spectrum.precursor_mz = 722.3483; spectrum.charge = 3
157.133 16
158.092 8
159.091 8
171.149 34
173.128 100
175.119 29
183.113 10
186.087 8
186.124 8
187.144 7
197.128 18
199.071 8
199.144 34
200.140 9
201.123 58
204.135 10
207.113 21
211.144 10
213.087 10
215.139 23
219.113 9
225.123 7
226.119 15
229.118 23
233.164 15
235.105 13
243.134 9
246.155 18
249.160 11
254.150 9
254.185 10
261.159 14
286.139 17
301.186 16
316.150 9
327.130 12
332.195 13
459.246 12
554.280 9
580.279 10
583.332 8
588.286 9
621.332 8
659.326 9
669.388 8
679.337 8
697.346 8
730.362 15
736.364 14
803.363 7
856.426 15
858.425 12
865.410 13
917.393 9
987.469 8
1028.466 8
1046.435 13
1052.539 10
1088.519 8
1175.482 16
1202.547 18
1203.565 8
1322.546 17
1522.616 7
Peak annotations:
ion	m/z
y1	175.119
y3	459.246
y4	588.286
y5	659.326
y6	730.362
y7	858.425
y8	987.469
y9	1088.519
y10	1202.547
y12	1522.616
b2	199.144
y1-NH3	158.092
a2	171.149
internal LFA	332.195
Possible identities:
#1 VVLFALC[+57.0215]C[+57.0215]NTEQAAEHFR	near certain, 99%
Elemental formula: C94H145N27O28S2
Mass error: +1.7 ppm
Intensity explained: 23%
Bond coverage: 11 of 17
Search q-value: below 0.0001
Protein: Pogo transposable element with ZNF domain (POGZ, Q7Z3K3)
Residues: 980-997
Order not shown by the fragments: L3-L6, H16-F17

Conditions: The sample material stems from Homo sapiens. Recorded for this sample: strain: RT-112; material: cultured cells; genotype: HDAC5 overexpression (lentiviral); health: urothelial carcinoma; medium: DMEM GlutaMAX with 10% fetal calf serum. Enzymatic digestion was performed using trypsin. Run on Q Exactive, fragmented with HCD.